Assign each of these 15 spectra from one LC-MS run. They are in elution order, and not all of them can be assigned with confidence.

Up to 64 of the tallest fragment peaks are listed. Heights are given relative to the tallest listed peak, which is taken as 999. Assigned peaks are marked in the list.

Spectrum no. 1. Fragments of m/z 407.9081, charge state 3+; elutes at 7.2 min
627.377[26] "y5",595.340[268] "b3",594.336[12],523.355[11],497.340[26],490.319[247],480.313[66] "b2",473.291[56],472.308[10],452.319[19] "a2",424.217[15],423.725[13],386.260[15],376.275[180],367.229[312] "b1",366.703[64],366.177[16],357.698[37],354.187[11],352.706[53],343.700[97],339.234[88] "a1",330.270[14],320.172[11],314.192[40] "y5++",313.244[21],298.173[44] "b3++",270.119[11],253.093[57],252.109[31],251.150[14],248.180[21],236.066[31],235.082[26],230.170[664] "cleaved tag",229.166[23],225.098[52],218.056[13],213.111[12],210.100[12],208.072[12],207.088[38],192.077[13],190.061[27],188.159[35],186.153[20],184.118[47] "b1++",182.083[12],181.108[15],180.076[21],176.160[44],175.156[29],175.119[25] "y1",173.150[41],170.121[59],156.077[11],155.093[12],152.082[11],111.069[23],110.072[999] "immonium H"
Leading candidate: [+229.1629]-HLDQ[+0.9840]IIPR
Probability correct: 0.25

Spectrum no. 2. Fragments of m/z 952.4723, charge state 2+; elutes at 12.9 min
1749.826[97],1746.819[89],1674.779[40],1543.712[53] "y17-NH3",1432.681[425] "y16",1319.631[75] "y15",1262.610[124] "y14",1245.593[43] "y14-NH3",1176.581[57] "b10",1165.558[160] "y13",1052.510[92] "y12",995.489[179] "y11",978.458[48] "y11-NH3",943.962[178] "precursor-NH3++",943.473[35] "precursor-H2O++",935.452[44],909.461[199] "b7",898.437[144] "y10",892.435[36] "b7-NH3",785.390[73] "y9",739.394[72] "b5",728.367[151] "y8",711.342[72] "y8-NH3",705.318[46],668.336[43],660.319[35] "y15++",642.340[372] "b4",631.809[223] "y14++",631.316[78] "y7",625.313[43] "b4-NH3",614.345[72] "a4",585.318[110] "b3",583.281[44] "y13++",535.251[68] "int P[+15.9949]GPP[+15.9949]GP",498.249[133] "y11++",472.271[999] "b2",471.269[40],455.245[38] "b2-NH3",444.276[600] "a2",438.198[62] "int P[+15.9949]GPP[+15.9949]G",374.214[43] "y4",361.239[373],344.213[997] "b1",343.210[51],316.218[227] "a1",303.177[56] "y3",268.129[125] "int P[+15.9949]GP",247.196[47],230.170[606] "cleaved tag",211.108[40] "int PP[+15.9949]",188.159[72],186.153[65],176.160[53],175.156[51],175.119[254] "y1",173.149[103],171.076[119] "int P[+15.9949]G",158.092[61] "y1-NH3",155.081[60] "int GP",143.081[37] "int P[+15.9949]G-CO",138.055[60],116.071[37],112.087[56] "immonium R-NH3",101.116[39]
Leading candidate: [+229.1629]-NQP[+15.9949]GPP[+15.9949]GPP[+15.9949]GPP[+15.9949]GSAGAR
Probability correct: 0.75

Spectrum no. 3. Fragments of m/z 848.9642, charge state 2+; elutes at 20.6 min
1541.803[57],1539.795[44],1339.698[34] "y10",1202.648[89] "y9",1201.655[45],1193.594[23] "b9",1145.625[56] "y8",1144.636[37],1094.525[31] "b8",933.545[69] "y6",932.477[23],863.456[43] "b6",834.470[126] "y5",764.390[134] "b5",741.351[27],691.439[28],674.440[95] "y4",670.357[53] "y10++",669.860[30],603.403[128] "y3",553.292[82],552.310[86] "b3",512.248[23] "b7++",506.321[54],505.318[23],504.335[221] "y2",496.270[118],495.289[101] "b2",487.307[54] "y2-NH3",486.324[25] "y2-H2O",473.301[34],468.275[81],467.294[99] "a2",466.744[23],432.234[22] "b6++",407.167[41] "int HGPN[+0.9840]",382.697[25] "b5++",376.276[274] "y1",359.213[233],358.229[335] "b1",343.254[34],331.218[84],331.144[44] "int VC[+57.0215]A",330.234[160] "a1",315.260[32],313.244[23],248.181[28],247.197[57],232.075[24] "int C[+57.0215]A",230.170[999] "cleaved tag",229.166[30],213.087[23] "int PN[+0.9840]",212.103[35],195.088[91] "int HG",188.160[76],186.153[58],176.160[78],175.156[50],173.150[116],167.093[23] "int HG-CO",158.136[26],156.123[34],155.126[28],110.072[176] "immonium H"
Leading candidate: [+229.1629]-QHGPN[+0.9840]VC[+57.0215]AVQK[+229.1629]
Probability correct: 0.85
Competing matches: [+229.1629]-Q[+0.9840]HGPNVC[+57.0215]AVQK[+229.1629] (prob. 0.15)
These differ only in where the modification sits.
Precursor mass error: +0.4 ppm
Bonds covered: 9 of 10

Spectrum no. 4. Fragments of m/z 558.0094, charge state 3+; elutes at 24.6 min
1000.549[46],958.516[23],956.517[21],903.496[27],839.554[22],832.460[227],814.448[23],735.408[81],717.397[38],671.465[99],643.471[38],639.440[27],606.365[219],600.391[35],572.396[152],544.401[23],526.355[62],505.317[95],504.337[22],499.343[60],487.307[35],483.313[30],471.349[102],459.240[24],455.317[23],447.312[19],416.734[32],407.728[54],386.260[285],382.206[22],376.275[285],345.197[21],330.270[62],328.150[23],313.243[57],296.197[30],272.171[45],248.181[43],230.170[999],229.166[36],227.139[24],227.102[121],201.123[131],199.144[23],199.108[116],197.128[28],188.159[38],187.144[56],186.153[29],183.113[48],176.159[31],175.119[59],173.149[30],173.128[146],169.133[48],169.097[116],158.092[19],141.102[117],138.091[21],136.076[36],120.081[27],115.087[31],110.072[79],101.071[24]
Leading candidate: none found

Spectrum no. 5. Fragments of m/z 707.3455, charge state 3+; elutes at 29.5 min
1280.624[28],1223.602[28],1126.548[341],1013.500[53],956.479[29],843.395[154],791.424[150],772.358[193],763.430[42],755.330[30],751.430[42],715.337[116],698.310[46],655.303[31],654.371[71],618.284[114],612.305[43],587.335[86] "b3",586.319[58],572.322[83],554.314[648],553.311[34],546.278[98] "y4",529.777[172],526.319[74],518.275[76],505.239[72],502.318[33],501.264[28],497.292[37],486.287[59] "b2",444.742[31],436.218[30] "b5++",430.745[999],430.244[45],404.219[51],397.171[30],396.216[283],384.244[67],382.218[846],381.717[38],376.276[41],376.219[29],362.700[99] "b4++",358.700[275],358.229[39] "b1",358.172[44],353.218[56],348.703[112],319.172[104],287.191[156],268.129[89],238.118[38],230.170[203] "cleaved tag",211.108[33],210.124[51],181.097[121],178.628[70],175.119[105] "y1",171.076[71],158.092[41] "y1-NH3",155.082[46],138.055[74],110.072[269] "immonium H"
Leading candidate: [+229.1629]-QQTHM[+15.9949]LDVMQDHFSR isolated at M+2
Probability correct: 0.45

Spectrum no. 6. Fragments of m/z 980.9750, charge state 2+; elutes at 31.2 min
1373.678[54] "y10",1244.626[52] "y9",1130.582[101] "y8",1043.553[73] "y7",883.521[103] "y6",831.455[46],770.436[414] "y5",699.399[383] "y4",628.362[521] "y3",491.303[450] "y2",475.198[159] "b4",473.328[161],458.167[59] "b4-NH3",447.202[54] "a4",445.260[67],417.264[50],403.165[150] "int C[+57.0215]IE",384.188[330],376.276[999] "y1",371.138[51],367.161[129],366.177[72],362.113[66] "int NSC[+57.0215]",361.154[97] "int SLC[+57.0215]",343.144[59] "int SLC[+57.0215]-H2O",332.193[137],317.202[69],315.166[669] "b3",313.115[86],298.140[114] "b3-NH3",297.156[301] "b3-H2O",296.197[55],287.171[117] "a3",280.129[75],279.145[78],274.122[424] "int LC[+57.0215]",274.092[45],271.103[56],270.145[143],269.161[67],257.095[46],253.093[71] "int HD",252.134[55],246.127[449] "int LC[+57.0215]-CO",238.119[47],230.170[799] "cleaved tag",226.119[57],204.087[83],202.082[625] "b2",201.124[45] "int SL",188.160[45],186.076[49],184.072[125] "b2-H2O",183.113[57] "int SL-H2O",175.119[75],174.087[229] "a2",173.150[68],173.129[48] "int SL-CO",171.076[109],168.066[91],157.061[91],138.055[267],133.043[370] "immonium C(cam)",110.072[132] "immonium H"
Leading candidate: NSLC[+57.0215]IENSC[+57.0215]IAAHDK[+229.1629]
Probability correct: 0.99
Precursor mass error: +0.5 ppm
Bonds covered: 13 of 14

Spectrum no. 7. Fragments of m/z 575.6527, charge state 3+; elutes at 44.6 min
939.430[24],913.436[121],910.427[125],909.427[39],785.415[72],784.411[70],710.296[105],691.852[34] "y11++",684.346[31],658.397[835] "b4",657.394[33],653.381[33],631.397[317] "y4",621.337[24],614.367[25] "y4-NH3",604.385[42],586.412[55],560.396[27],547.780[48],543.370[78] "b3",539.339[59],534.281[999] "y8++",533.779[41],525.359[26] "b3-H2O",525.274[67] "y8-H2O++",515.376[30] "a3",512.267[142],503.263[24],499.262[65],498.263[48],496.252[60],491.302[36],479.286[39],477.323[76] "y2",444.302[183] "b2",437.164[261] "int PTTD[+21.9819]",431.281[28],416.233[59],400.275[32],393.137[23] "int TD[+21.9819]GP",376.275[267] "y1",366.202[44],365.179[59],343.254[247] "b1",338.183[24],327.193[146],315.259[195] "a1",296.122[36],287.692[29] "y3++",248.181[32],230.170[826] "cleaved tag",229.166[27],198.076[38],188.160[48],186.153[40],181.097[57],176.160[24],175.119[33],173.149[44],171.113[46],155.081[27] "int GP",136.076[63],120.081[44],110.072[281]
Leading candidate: [+229.1629]-ITVDPTTDGPTK[+229.1629], carrying a sodium ion in place of a proton (+21.982 Da) at an undetermined site
Probability correct: 0.90

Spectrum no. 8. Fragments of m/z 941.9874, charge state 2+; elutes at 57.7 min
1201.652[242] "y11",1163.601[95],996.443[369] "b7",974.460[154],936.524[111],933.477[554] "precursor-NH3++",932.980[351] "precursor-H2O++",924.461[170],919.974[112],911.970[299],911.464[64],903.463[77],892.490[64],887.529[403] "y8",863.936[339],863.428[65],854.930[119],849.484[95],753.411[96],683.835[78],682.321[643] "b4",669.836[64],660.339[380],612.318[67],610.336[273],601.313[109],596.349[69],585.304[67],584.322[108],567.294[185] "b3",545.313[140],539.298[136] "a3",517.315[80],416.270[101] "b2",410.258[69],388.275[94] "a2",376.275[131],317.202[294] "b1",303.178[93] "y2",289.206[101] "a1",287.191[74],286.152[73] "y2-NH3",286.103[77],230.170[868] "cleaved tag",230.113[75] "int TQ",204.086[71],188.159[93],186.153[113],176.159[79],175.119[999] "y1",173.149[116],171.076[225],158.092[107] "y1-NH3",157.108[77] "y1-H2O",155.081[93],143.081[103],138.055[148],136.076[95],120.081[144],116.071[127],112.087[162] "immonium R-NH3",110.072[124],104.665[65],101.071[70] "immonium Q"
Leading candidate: [+229.1629]-SVEDAQDVSLALTQR + a sodium ion in place of a proton (+21.982 Da) (site open)
Probability correct: 0.90

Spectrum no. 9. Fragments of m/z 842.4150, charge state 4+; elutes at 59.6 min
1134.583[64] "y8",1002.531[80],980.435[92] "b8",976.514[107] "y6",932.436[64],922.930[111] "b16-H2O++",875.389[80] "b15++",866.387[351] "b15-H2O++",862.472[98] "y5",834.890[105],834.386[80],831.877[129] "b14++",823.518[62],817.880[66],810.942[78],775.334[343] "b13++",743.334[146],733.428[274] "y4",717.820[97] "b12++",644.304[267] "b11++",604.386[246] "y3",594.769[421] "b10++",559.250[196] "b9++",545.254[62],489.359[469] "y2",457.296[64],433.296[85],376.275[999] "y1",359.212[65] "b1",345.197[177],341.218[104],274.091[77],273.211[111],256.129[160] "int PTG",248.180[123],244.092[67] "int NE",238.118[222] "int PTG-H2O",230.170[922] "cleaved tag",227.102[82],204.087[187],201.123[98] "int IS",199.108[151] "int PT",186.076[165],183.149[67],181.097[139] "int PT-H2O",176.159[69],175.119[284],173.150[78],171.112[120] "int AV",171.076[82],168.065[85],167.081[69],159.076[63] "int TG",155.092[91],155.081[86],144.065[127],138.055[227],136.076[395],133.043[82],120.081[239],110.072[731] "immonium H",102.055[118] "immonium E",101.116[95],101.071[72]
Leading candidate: [+229.1629]-EESSSGSSHAVM[+15.9949]DISLPTGISANEEDLK[+229.1629] isolated at M+2
Probability correct: 0.98
Bonds covered: 16 of 27

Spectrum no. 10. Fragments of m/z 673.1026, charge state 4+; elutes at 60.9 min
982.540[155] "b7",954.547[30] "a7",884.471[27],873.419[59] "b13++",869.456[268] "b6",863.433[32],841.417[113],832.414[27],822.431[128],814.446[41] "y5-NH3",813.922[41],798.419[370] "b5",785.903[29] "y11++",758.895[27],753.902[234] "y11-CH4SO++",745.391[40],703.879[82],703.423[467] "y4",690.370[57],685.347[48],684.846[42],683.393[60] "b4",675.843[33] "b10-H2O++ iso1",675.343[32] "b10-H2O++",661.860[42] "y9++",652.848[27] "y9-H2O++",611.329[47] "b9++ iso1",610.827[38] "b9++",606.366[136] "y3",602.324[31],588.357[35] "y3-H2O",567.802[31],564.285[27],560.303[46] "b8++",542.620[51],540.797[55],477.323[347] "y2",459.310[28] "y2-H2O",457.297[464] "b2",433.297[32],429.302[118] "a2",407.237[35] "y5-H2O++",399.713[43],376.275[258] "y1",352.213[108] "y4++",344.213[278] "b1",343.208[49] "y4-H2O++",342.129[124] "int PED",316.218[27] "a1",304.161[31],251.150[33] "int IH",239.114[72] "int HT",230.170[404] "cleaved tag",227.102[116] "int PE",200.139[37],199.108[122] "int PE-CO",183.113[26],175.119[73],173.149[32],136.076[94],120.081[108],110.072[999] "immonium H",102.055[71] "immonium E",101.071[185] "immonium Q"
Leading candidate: [+229.1629]-NLPEDAIHTM[+15.9949]IENLQPETK[+229.1629] and a sodium ion in place of a proton (+21.982 Da), position not fixed by the fragments
Probability correct: 0.90

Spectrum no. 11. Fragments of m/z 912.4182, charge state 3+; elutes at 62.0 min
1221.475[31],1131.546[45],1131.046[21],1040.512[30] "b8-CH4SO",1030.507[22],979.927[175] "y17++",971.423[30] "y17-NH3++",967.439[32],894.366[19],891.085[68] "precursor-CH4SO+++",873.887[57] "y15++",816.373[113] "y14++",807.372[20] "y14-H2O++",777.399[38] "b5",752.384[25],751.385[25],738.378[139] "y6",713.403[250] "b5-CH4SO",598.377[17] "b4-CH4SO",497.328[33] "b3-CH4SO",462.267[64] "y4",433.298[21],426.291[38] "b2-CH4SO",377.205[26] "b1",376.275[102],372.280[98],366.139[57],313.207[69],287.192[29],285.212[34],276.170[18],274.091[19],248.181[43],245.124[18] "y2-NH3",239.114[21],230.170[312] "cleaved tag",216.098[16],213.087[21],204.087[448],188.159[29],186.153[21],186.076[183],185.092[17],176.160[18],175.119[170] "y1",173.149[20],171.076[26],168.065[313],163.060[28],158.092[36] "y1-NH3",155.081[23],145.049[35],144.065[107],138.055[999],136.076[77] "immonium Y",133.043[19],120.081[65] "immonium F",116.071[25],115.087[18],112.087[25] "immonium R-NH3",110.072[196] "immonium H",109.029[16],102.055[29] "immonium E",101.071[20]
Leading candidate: [+229.1629]-M[+15.9949]IATDPDDTHAYNVADFESLSR with a sodium ion in place of a proton (+21.982 Da); the site is not settled
Probability correct: 0.40

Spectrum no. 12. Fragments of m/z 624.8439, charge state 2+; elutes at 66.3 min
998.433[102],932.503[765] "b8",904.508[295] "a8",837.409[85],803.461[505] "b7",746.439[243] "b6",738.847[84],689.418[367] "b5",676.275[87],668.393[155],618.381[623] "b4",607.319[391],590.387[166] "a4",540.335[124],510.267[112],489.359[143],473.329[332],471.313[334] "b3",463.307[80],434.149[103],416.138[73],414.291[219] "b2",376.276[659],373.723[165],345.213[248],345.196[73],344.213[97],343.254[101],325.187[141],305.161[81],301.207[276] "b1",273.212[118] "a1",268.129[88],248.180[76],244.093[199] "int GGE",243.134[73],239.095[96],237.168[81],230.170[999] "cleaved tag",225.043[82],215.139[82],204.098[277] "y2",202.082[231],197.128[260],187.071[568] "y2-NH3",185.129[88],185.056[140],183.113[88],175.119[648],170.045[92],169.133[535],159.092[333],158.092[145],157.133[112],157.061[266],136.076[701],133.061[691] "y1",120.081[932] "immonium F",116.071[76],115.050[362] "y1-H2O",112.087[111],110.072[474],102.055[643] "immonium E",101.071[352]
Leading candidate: [+229.1629]-ALGFAGGELAN
Probability correct: 0.99
Precursor mass error: +1.6 ppm
Bonds covered: 10 of 10

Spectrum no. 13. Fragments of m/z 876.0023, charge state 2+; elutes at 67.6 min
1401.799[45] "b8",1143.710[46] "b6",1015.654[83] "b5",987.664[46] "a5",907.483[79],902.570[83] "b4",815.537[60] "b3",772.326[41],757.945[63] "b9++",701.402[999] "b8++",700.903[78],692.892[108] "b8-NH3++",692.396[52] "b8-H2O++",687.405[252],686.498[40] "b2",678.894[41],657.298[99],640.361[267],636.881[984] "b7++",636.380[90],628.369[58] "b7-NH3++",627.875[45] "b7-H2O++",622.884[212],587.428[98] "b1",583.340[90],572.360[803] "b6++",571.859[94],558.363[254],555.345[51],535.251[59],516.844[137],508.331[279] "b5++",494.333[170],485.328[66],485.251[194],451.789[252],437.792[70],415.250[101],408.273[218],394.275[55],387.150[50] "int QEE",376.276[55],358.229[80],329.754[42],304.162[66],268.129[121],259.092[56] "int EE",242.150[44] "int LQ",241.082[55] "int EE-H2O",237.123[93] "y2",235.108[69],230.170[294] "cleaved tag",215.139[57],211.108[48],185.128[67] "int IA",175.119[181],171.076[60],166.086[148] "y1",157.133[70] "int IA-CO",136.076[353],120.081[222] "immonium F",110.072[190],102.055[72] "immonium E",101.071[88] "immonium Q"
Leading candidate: [+229.1629]-K[+229.1629]VESLQEEIAF
Probability correct: 0.99
Precursor mass error: -1.0 ppm
Bonds covered: 10 of 10

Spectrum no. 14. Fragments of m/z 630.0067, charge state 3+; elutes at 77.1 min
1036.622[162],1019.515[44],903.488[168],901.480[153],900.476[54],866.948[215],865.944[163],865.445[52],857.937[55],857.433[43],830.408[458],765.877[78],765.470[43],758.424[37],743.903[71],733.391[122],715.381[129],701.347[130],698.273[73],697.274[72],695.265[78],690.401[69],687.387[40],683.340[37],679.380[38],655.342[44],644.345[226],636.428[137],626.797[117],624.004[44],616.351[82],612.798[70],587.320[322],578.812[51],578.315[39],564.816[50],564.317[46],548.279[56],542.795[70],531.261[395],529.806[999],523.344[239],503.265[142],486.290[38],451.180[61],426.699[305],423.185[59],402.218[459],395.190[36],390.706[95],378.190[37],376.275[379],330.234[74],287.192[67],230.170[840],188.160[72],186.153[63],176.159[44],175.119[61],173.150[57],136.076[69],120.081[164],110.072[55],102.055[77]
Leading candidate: no peptide assigned

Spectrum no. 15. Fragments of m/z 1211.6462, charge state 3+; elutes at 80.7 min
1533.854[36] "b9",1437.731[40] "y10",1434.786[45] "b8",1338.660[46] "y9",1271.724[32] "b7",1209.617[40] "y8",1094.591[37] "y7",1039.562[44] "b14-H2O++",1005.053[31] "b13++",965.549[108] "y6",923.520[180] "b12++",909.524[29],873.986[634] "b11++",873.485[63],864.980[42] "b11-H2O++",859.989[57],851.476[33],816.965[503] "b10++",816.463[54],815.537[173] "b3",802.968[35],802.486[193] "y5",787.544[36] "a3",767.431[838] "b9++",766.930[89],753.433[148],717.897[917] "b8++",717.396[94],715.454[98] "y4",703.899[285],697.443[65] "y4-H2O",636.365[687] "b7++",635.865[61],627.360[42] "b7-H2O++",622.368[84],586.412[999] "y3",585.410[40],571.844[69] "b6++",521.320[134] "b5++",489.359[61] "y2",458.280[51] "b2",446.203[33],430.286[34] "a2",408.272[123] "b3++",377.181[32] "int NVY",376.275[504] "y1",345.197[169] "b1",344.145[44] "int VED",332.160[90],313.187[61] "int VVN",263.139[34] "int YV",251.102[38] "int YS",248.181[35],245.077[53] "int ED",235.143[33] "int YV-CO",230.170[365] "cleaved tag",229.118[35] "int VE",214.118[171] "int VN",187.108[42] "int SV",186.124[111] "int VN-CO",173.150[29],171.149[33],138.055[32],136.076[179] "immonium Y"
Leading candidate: [+229.1629]-DLK[+229.1629]PETEYVVNVYSVVEDEYSEPLK[+229.1629] isolated at M+1
Probability correct: 0.99
Bonds covered: 22 of 24

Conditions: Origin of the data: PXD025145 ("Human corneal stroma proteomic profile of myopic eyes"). The sample was obtained from Homo sapiens. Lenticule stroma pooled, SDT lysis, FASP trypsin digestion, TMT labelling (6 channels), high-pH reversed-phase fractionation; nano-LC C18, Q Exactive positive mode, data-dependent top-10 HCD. Sample conditions: run type: fraction series; material: corneal stroma tissue (surgical lenticule); clinical group: myopia; tmt channels: low myopia (3 pools) and high myopia (3 pools); fraction: fraction 5. Proteins were digested with trypsin. Tandem mass spectra were obtained on Q Exactive by means of HCD fragmentation.